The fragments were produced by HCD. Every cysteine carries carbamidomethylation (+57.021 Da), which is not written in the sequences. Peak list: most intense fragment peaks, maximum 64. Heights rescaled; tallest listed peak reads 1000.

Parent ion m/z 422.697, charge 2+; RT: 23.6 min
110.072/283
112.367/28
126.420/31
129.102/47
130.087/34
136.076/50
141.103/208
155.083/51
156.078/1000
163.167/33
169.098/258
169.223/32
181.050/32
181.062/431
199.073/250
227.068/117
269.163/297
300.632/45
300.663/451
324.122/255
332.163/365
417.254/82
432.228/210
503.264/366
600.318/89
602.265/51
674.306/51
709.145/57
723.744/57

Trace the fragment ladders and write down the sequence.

The 2+ precursor ion, m/z 422.697, has neutral mass 843.379 Da.

For the y series, read from the C-terminus and start from water plus a proton (19.018):
y1 156.078: +137.060 = H
y2 269.163: +113.085 = L/I
y3 432.228: +163.065 = Y
y4 503.264: +71.036 = A
y5 600.318: +97.054 = P
Step from the final y ion to the whole peptide (MH+): 244.07 = perhaps D + E, or M(+15.99) + P (order unknown)

So far the sequence reads (244.07 Da)PAYLH, with masses in place of the unread parts. L is written for L/I.

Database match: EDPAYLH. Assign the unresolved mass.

244.07 Da is ED, whose residues add up to 244.070.
The whole peptide comes to 843.376 Da, against 843.379 measured.

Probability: 99%
Marked peaks:
imm. H	110.072
imm. Y	136.076
internal-PA-CO	141.103
y1+	156.078
internal-PA	169.098
b2-H2O+	227.068
y2+	269.163
y5++	300.663
b3-H2O+	324.122
internal-PAY	332.163
y3+	432.228
y4+	503.264
y5+	600.318